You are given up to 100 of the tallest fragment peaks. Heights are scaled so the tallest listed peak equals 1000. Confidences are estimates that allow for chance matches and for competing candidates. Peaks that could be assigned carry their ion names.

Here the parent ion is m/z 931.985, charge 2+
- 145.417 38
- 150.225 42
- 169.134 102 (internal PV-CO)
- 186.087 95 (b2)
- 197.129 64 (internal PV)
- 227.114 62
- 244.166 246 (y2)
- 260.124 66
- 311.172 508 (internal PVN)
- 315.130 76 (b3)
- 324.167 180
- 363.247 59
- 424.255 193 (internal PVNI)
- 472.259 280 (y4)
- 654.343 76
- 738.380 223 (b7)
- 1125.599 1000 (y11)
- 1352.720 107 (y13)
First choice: [+57.0215]-AGEPVNIPADVTGLPMPK
Conf.: 35%
Next best: anything else - 65%

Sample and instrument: The analysed material came from Mus musculus. Conditions of this sample: material: soleus muscle fiber sarcoplasm, laser-microdissected; extract: tryptic digest. The protease here was trypsin. The data come from Q Exactive.